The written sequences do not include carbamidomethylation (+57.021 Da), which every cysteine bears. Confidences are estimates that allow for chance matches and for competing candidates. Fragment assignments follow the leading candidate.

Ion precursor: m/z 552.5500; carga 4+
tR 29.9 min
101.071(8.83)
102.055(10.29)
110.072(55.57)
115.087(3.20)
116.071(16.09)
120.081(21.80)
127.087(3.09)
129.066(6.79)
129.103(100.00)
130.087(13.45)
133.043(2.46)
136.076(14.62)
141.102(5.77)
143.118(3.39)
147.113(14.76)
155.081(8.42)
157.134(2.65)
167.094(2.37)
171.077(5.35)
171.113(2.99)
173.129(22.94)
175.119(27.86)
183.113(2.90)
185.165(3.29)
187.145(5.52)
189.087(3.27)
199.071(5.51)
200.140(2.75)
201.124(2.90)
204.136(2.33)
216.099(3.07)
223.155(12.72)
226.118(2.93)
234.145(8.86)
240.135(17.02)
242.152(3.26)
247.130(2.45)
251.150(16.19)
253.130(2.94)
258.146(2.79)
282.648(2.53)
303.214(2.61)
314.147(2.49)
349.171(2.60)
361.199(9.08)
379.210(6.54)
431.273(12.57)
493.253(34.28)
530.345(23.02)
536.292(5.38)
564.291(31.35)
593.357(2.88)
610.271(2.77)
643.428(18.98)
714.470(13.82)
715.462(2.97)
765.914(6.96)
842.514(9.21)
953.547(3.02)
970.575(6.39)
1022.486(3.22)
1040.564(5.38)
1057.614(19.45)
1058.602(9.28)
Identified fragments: 175.119 is y1 +R | 303.214 is y2 +K | 431.273 is y3 +Q | 530.345 is y4 +V | 643.428 is y5 +L | 714.470 is y6 +A | 842.514 is y7 +Q | 970.575 is y8 +Q | 1057.614 is y9 +S | 593.357 is y10++ +K | 765.914 is y13++ +DTE | 251.150 is b2 +HI | 379.210 is b3 +Q | 493.253 is b4 +N | 247.130 is b4++ | 564.291 is b5 +A | 282.648 is b5++ | 1022.486 is b9 | 953.547 is y8-NH3 | 361.199 is b3-H2O | 223.155 is a2 | 536.292 is a5 | 216.099 is int. SQ | 240.135 is int. EK-H2O | 242.152 is int. IQ | 258.146 is int. EK | 314.147 is int. QNA | 101.071 is imm Q | 102.055 is imm E | 110.072 is imm H
What it could be:
  HIQNAIDTEKSQQALVQKR (prob. 90%)
Mods: none
Calculated mass: 2206.1818 Da
Precursor mass error: -4.9 ppm
Backbone bonds with an ion: 15 of 18
Taxon: Homo sapiens

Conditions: This one is from Homo sapiens. Sample details: material: peripheral blood mononuclear cells; treatment: inflammatory stimulation; extract: cytoplasmic protein fraction; method: Q Exactive, shotgun LC-MS/MS. The spectra were recorded with HCD fragmentation.